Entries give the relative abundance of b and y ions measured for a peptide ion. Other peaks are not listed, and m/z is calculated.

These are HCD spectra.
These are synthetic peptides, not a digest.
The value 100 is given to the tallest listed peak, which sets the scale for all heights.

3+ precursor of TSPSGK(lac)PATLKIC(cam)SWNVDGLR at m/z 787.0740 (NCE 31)
175.119	21	y1
189.087	13	b2
280.164	2	y5^2
286.140	1	b3
288.203	5	y2
337.185	3	y6^2
345.224	29	y3
373.172	6	b4
450.227	1	b9^2
460.251	12	y4
473.741	1	y8^2
506.769	1	b10^2
559.320	13	y5
570.817	5	b11^2
627.359	7	b12^2
673.363	22	y6
816.930	100	y14^2
859.442	16	y7
900.951	1	b16^2
946.474	27	y8
950.485	2	b17^2
965.514	1	y16^2
1093.052	1	b20^2
1129.583	1	y20^2
1140.626	4	b11
1219.589	1	y10
1253.710	2	b12
1347.684	1	y11

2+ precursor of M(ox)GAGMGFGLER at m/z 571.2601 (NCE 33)
175.119	24	y1
205.064	49	b2
276.101	27	b3
304.162	5	y2
333.123	10	b4
405.202	1	y7^2
417.246	3	y3
464.163	1	b5
474.267	24	y4
621.336	16	y5
678.357	78	y6
809.397	25	y7
866.419	100	y8
937.456	29	y9
994.477	26	y10

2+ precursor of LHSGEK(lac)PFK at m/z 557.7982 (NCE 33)
147.113	11	y1
251.150	76	b2
294.181	6	y2
338.182	8	b3
362.685	3	b6^2
391.234	54	y3
395.204	1	b4
411.211	1	b7^2
501.256	58	y8^2
524.246	2	b5
591.350	13	y4
720.393	2	y5
724.362	9	b6
777.414	18	y6
821.415	1	b7
864.446	100	y7
968.484	2	b8
1001.505	4	y8

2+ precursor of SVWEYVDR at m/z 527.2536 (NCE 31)
175.119	72	y1
187.108	33	b2
276.642	1	y4^2
290.146	8	y2
341.164	1	y5^2
373.187	14	b3
389.214	17	y3
434.203	3	y6^2
502.230	5	b4
552.278	89	y4
681.320	66	y5
867.400	100	y6

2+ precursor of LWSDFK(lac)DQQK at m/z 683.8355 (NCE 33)
147.113	6	y1
275.171	4	y2
300.171	25	b2
387.203	3	b3
403.230	8	y3
433.224	1	y6^2
502.230	2	b4
518.257	24	y4
718.373	17	y5
849.414	1	b6
865.441	22	y6
964.441	1	b7
980.468	20	y7
1067.500	100	y8
1253.580	8	y9

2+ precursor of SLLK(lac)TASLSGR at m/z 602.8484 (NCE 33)
175.119	19	y1
201.123	45	b2
232.140	3	y2
314.207	25	b3
319.172	8	y3
432.257	9	y4
446.248	6	y8^2
514.324	3	b4
519.289	20	y5
590.326	37	y6
691.373	100	y7
891.489	64	y8
1004.573	29	y9

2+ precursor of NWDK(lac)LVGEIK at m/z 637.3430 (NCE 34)
147.113	30	y1
260.197	41	y2
301.130	23	b2
389.239	7	y3
416.156	10	b3
446.261	63	y4
545.329	45	y5
580.322	3	y9^2
616.273	8	b4
658.413	37	y6
729.357	2	b5
828.425	3	b6
858.529	37	y7
973.556	100	y8
1159.636	3	y9

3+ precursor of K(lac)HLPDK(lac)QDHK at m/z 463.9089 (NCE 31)
147.113	31	y1
226.137	2	b3^2
264.132	1	y4^2
274.663	2	b4^2
284.172	31	y2
332.177	5	b5^2
338.182	100	b2
364.190	57	y5^2
399.199	18	y3
421.704	1	y6^2
432.235	16	b6^2
451.266	67	b3
470.230	33	y7^2
496.264	9	b7^2
526.772	15	y8^2
527.257	19	y4
548.319	1	b4
595.302	5	y9^2
622.307	2	b9^2
663.346	23	b5
727.373	10	y5
842.400	8	y6
863.462	2	b6
939.453	12	y7
991.521	1	b7
1106.548	2	b8

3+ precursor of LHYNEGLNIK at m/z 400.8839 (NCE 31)
147.113	96	y1
207.610	2	b3^2
244.166	24	y4^2
251.150	87	b2
260.197	45	y2
272.676	4	y5^2
329.153	12	b5^2
337.198	2	y6^2
374.240	97	y3
414.206	36	b7^2
414.214	36	b3
471.227	1	b8^2
487.324	56	y4
528.257	41	b4
544.280	4	y9^2
544.345	100	y5
657.299	10	b5
673.388	6	y6
714.321	10	b6
827.405	3	b7
941.448	1	b8
950.494	1	y8

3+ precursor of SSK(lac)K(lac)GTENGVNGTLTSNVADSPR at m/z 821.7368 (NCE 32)
175.119	48	y1
272.172	53	y2
359.204	100	y3
375.187	48	b3
379.693	2	y7^2
423.209	2	y8^2
473.733	2	y9^2
474.231	34	y4
488.733	2	b8^2
517.243	19	b9^2
545.268	88	y5
566.778	6	b10^2
575.304	42	b4
580.799	4	y11^2
623.799	5	b11^2
632.325	8	b5
644.336	25	y6
652.310	3	b12^2
666.331	1	y13^2
702.834	3	b13^2
733.373	13	b6
758.379	59	y7
759.376	12	b14^2
801.398	4	y16^2
809.900	3	b15^2
845.411	79	y8
862.415	8	b7
946.459	88	y9
976.458	9	b8
1033.480	11	b9
1045.011	4	y20^2
1059.543	54	y10
1132.548	9	b10
1160.591	8	y11
1217.612	14	y12
1246.591	1	b11
1331.655	37	y13
1487.745	3	y15

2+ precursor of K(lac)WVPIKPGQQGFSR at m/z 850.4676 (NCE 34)
175.119	32	y1
387.203	34	b2
461.281	11	b7^2
486.271	17	b3
502.767	7	y9^2
607.836	13	y11^2
657.370	10	y12^2
876.432	62	y8
1004.527	15	y9
1117.611	3	y10
1214.664	100	y11
1313.732	14	y12

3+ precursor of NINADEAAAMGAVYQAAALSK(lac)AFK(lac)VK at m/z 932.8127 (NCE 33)
147.113	66	y1
228.134	100	b2
246.181	19	y2
342.177	22	b3
413.214	7	b4
446.297	26	y3
593.366	31	y4
657.284	8	b6
664.403	23	y5
703.406	15	y12^2
728.321	8	b7
799.358	14	b8
864.519	25	y6
870.395	14	b9
951.551	49	y7
1001.436	8	b10
1058.457	8	b11
1064.635	31	y8
1129.494	11	b12
1135.672	21	y9
1192.612	15	y22^2
1206.709	19	y10
1228.563	14	b13
1277.746	20	y11
1405.805	14	y12
1927.036	9	y17